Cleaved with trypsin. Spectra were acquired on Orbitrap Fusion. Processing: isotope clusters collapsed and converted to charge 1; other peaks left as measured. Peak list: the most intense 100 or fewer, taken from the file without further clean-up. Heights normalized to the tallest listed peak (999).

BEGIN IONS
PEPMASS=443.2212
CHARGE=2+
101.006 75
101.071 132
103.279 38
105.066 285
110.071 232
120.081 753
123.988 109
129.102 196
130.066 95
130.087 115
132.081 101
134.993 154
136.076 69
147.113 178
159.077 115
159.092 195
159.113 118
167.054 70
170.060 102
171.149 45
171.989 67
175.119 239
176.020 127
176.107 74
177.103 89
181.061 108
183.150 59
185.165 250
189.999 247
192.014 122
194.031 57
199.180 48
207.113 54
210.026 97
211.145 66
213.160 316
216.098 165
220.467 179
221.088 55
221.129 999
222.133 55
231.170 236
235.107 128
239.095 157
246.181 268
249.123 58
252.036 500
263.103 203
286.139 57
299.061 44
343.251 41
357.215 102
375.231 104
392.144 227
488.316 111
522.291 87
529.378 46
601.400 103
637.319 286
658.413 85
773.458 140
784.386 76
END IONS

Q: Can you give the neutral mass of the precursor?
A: A neutral mass of 884.428 Da follows from (m/z − 1.00728) × 2.

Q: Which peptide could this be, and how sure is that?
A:
1) TFDFEVK (99%)

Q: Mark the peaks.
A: 120.081 imm(F) | 129.102 y1-H2O | 130.087 y1-NH3 | 147.113 y1 | 221.129 a2 | 222.133 a2 iso1 | 246.181 y2 | 249.123 b2 | 357.215 y3-H2O | 392.144 internal DFE | 522.291 y4 | 637.319 y5 | 784.386 y6